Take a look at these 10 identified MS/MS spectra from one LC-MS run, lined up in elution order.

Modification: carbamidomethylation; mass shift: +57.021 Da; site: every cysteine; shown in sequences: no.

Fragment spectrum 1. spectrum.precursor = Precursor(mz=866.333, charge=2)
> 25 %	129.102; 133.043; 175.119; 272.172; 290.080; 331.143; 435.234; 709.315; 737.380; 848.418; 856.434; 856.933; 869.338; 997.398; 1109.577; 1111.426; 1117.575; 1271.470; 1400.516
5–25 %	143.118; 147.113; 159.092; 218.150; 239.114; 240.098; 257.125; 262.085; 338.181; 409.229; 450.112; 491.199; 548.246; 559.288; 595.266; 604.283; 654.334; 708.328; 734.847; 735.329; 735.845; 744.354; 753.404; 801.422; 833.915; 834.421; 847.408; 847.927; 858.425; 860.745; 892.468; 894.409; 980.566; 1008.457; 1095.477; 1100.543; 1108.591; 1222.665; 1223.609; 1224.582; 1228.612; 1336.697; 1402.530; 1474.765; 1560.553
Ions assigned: 133.043 -> C(cam) immonium; 143.118 -> a2; 175.119 -> y1; 272.172 -> y2; 331.143 -> b3; 435.234 -> y3; 450.112 -> internal CEC; 595.266 -> y4; 709.315 -> y5; 869.338 -> y6; 997.398 -> y7; 1271.470 -> y9; 1400.516 -> y10; 1560.553 -> y11
Top candidate: GICECNQCNCYPR with an M+1 precursor
Conf.: 0.99
Molecular formula: C66H103N23O24S4 | Explained intensity: 34% | Neutral mass: 1730.651 Da (M+1 peak)

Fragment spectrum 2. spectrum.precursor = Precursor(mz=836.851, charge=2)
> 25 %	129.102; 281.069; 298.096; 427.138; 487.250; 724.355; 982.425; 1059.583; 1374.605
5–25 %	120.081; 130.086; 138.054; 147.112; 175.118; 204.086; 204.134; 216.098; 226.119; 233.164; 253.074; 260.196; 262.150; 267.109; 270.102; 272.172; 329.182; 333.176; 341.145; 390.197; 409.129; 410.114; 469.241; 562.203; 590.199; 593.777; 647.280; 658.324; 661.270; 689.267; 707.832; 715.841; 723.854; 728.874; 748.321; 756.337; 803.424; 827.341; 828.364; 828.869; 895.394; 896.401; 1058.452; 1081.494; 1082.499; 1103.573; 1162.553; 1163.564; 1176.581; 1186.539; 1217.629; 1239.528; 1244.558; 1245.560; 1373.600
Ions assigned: 120.081 -> F immonium; 129.102 -> y1-18; 130.086 -> y1-17; 147.112 -> y1; 226.119 -> internal PGA; 267.109 -> internal HE; 270.102 -> a2; 298.096 -> b2; 333.176 -> y3; 341.145 -> internal PGAD; 390.197 -> y4; 409.129 -> b3-18; 427.138 -> b3; 469.241 -> y5-18; 487.250 -> y5; 562.203 -> a4; 590.199 -> b4; 647.280 -> y6; 661.270 -> a5; 689.267 -> b5; 748.321 -> y7; 827.341 -> parent-17(2+); 895.394 -> y8; 896.401 -> y8 M+1; 982.425 -> y9; 1081.494 -> y10; 1082.499 -> y10 M+1; 1244.558 -> y11; 1245.560 -> y11 M+1; 1373.600 -> y12; 1374.605 -> y12 M+1
Top candidate: CHEYVSFTCPGADK with an M+2 precursor
Conf.: 0.99
Molecular formula: C71H103N19O24S2 | Explained intensity: 60% | Neutral mass: 1671.687 Da (M+2 peak)

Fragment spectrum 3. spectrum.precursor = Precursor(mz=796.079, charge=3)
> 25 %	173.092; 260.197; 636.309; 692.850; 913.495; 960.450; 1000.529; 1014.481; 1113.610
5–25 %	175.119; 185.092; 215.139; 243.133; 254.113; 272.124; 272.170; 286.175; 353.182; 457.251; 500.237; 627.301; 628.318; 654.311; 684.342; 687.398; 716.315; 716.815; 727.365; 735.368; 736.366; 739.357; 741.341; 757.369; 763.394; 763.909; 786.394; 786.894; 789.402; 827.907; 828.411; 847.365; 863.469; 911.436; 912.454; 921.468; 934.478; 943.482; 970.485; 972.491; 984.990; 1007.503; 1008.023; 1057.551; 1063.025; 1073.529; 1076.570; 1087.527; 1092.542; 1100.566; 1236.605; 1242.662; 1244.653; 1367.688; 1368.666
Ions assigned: 185.092 -> b2; 215.139 -> internal EI-28; 243.133 -> internal EI; 254.113 -> b3-18; 260.197 -> y2; 272.124 -> b3; 353.182 -> b4-18; 457.251 -> y8(2+); 500.237 -> b5; 627.301 -> b12-18(2+); 628.318 -> b6; 636.309 -> b12(2+); 654.311 -> internal PELQAD; 684.342 -> b13-17(2+); 687.398 -> y6; 692.850 -> b13(2+); 727.365 -> b14-18(2+); 736.366 -> b14(2+); 739.357 -> b7-18; 757.369 -> b7; 789.402 -> parent-18(3+); 828.411 -> b8; 913.495 -> y8; 934.478 -> y17-17(2+); 1000.529 -> y9; 1007.503 -> y18(2+); 1014.481 -> b10; 1063.025 -> b20(2+); 1100.566 -> y20(2+); 1113.610 -> y10; 1242.662 -> y11; 1367.688 -> b13-17
Top candidate: SPSVEKEAADKEISPELQADIK with an M+2 precursor
Conf.: 0.99
Molecular formula: C102H170N26O39 | Explained intensity: 61% | Neutral mass: 2385.215 Da (M+2 peak)

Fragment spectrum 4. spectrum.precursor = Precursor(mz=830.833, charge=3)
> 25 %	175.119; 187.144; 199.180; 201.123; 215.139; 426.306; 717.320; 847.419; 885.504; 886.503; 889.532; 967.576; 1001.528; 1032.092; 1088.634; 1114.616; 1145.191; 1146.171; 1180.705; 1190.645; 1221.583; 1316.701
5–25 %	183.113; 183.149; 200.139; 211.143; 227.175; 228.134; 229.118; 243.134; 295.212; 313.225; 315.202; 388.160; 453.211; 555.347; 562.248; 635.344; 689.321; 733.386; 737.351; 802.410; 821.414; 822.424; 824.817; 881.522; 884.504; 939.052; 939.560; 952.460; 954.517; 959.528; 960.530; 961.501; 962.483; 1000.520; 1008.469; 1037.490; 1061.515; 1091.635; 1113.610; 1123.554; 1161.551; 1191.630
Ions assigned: 175.119 -> y1; 183.113 -> b2-17; 200.139 -> b2; 295.212 -> b3-18; 313.225 -> b3; 426.306 -> b4; 555.347 -> b5; 881.522 -> y8; 889.532 -> y16(2+); 939.052 -> y17(2+); 939.560 -> y17(2+) M+1; 967.576 -> y18(2+); 1032.092 -> y19(2+); 1088.634 -> y20(2+); 1145.191 -> y21(2+); 1180.705 -> y22(2+)
Top candidate: KAILEGVNVVFARPLPPITQGIR with an M+2 precursor
Conf.: 0.90
Molecular formula: C115H194N32O29 | Explained intensity: 35% | Neutral mass: 2489.477 Da (M+2 peak)

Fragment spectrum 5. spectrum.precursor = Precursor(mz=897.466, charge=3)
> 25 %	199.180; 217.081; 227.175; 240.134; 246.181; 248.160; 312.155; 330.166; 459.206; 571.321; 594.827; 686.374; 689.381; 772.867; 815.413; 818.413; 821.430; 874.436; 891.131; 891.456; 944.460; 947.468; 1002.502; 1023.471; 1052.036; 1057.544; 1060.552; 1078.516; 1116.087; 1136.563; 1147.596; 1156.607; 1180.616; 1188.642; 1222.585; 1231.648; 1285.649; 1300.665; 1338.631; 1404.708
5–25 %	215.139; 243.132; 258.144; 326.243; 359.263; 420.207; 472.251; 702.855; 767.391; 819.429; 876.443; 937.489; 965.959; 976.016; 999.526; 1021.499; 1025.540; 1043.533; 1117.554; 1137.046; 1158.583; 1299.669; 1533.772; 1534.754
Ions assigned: 215.139 -> internal TI; 217.081 -> b2; 240.134 -> internal EK-18; 243.132 -> internal IE; 246.181 -> y2; 258.144 -> internal EK; 312.155 -> b3-18; 330.166 -> b3; 359.263 -> y3; 459.206 -> b4; 594.827 -> y10(2+); 686.374 -> b6; 689.381 -> y6; 702.855 -> y12(2+); 767.391 -> y13(2+); 815.413 -> b7; 818.413 -> y7; 891.131 -> parent-18(3+); 891.456 -> parent-17(3+); 944.460 -> b8; 947.468 -> y8; 1002.502 -> y17(2+); 1043.533 -> y9-17; 1052.036 -> y18(2+); 1057.544 -> b9; 1060.552 -> y9; 1116.087 -> y19(2+); 1156.607 -> b10; 1180.616 -> y20(2+); 1188.642 -> y10; 1222.585 -> b21(2+); 1285.649 -> b11; 1299.669 -> y11-18; 1300.665 -> y11-17; 1404.708 -> y12; 1533.772 -> y13
Top candidate: DTIEKVEELVESEKLEENSELVK with an M+1 precursor
Conf.: 0.99
Molecular formula: C115H193N27O46 | Explained intensity: 62% | Neutral mass: 2689.376 Da (M+1 peak)

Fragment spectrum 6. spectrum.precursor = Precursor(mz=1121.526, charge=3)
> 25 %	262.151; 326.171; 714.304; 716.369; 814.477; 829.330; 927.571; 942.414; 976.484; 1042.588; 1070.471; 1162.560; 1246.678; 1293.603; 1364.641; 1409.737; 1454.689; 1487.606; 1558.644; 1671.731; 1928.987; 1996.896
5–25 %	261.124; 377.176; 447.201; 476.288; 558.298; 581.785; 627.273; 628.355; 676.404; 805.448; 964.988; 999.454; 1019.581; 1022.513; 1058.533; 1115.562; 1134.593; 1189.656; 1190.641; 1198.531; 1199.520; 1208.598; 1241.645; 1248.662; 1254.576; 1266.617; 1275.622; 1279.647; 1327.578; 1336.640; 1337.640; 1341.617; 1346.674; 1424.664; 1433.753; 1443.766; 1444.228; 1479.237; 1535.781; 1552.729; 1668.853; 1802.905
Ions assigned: 261.124 -> internal PY; 262.151 -> y2; 326.171 -> internal PEV; 377.176 -> y3; 447.201 -> internal PYW; 558.298 -> b5; 581.785 -> b10(2+); 627.273 -> y5; 714.304 -> y6; 716.369 -> b7; 829.330 -> y7; 942.414 -> y8; 976.484 -> b9; 1070.471 -> y9; 1162.560 -> b10; 1198.531 -> y10; 1293.603 -> b11; 1327.578 -> y11; 1336.640 -> a12; 1337.640 -> a12 M+1; 1364.641 -> b12; 1487.606 -> y12; 1558.644 -> y13; 1671.731 -> y14; 1996.896 -> y17
Top candidate: RNTSVGTPYWMAPEVIACEQQLDSSYDSR with an M+2 precursor
Conf.: 0.99
Molecular formula: C143H218N40O50S2 | Explained intensity: 52% | Neutral mass: 3361.556 Da (M+2 peak)

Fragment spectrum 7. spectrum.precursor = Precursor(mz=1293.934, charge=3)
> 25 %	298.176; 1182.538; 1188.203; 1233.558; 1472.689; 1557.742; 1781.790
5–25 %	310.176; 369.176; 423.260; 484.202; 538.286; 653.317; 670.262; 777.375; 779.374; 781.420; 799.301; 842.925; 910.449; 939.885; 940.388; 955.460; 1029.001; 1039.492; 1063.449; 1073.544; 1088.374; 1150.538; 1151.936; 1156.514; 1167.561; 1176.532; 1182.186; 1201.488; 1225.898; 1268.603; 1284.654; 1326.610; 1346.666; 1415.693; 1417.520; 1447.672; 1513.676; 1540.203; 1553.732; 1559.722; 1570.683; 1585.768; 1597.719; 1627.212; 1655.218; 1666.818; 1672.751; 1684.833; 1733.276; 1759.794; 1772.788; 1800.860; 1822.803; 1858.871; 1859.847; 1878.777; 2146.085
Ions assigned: 298.176 -> b3-18; 310.176 -> y2; 369.176 -> internal PGVD; 423.260 -> y3; 484.202 -> internal PGVDD; 538.286 -> y4; 653.317 -> y5; 781.420 -> y6; 842.925 -> y14(2+); 910.449 -> y7; 1039.492 -> y8; 1073.544 -> y18(2+); 1150.538 -> y9-17; 1167.561 -> y9; 1188.203 -> y31(3+); 1225.898 -> y32(3+); 1268.603 -> y10; 1472.689 -> y12; 1540.203 -> y26(2+); 1585.768 -> y13; 1597.719 -> y27(2+); 1655.218 -> y28(2+); 1666.818 -> y14-18; 1684.833 -> y14; 1733.276 -> y30(2+); 1772.788 -> y31-18(2+); 1781.790 -> y31(2+); 2146.085 -> y18
Top candidate: TTIPGVDDGEECELTDKAFDVLGFTQEEKDDIYK with an M+2 precursor
Conf.: 0.99
Molecular formula: C168H257N39O64S | Explained intensity: 54% | Neutral mass: 3878.780 Da (M+2 peak)

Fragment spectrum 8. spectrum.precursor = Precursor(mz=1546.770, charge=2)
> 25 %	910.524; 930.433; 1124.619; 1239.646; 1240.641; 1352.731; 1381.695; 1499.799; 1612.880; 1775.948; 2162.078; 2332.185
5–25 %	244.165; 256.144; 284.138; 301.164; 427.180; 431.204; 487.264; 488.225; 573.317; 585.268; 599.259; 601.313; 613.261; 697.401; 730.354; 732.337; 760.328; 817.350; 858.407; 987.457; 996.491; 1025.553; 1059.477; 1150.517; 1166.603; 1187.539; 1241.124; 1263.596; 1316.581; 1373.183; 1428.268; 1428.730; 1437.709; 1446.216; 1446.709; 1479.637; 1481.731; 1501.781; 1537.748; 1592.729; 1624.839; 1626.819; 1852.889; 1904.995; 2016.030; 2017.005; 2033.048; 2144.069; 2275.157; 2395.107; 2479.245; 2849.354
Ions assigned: 244.165 -> y2; 256.144 -> internal PW-28; 284.138 -> internal PW; 427.180 -> b4; 431.204 -> internal PWF; 487.264 -> y4; 488.225 -> internal PWFG; 585.268 -> a5; 601.313 -> internal PWFGI; 613.261 -> b5; 697.401 -> y6; 730.354 -> internal PWFGIE; 732.337 -> a6; 760.328 -> b6; 817.350 -> b7; 910.524 -> y8; 930.433 -> b8; 1025.553 -> y9; 1059.477 -> b9; 1124.619 -> y10; 1166.603 -> y20(2+); 1187.539 -> b10; 1239.646 -> y11; 1240.641 -> y11 M+1; 1316.581 -> b11; 1352.731 -> y12; 1373.183 -> y23-17(2+); 1381.695 -> y23(2+); 1437.709 -> y24-17(2+); 1446.216 -> y24(2+); 1446.709 -> y24(2+) M+1; 1479.637 -> b12; 1499.799 -> y13; 1537.748 -> parent-17(2+); 1592.729 -> b13; 1612.880 -> y14; 1775.948 -> y15; 1852.889 -> b15; 1904.995 -> y16; 2016.030 -> y17-17; 2033.048 -> y17; 2144.069 -> y18-18; 2162.078 -> y18; 2275.157 -> y19; 2332.185 -> y20; 2395.107 -> b20; 2479.245 -> y21
Top candidate: AEEPWFGIEQEYIFLDVDGRPLGWPK with an M+1 precursor
Conf.: 0.99
Molecular formula: C147H207N33O41 | Explained intensity: 86% | Neutral mass: 3091.525 Da (M+1 peak)

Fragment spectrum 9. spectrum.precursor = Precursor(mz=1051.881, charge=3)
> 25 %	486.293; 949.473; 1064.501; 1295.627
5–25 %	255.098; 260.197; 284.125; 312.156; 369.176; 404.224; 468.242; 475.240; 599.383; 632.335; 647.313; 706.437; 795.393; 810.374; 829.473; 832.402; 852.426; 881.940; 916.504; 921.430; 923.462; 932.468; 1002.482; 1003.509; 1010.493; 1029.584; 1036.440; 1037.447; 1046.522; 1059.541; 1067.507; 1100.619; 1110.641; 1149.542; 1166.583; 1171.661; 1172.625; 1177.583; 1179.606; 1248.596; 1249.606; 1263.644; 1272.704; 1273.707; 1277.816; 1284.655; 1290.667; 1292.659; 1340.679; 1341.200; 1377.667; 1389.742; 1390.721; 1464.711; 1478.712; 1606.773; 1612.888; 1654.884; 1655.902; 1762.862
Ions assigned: 312.156 -> internal PVD; 369.176 -> internal PVDG; 404.224 -> y3; 468.242 -> internal PVDGV; 475.240 -> y8(2+); 632.335 -> y5; 647.313 -> b5; 795.393 -> y6; 810.374 -> b6; 832.402 -> b15(2+); 852.426 -> y7; 881.940 -> b16(2+); 923.462 -> b7; 949.473 -> y8; 1010.493 -> b8; 1064.501 -> y9; 1067.507 -> b9; 1166.583 -> b10; 1177.583 -> y10; 1290.667 -> y11; 1295.627 -> b11; 1389.742 -> y12; 1606.773 -> b14; 1762.862 -> b16
Top candidate: RDFIDYLSGVEPVDGVVLLDPGYIDTQR with an M+2 precursor
Conf.: 0.99
Molecular formula: C142H219N35O46 | Explained intensity: 52% | Neutral mass: 3152.621 Da (M+2 peak)

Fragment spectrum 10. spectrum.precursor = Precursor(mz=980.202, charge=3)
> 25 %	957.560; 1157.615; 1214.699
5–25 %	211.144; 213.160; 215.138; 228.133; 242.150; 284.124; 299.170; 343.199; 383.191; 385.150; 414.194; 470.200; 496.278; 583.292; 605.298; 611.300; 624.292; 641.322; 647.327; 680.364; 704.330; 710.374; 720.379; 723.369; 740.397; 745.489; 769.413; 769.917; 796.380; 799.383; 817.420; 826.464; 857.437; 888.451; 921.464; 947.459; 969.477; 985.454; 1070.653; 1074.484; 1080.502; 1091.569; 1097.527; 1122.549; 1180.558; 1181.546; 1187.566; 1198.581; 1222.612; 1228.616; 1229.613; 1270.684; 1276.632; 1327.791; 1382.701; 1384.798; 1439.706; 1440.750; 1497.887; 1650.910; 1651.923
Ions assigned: 211.144 -> internal IP; 213.160 -> internal LV; 215.138 -> internal TL; 228.133 -> b2; 242.150 -> internal LQ; 284.124 -> internal PDA; 299.170 -> b3; 343.199 -> internal TLQ; 414.194 -> b4; 624.292 -> b6-17; 641.322 -> b6; 723.369 -> b7-17; 740.397 -> b7; 745.489 -> y7; 957.560 -> y9; 969.477 -> b9; 1070.653 -> y10; 1080.502 -> b11-17; 1097.527 -> b11; 1180.558 -> b12-18; 1181.546 -> b12-17; 1198.581 -> b12; 1214.699 -> y12; 1327.791 -> y13; 1384.798 -> y14; 1439.706 -> b14; 1497.887 -> y15
Top candidate: NIADNLVDNGATLQLGIGSIPDATLSLLK with an M+2 precursor
Conf.: 0.95
Molecular formula: C128H218N34O44 | Explained intensity: 56% | Neutral mass: 2937.584 Da (M+2 peak)

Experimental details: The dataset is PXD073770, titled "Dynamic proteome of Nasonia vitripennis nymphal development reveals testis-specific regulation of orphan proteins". Organism: Nasonia vitripennis. Digestion protease: trypsin. Instrument of acquisition: Q Exactive HF.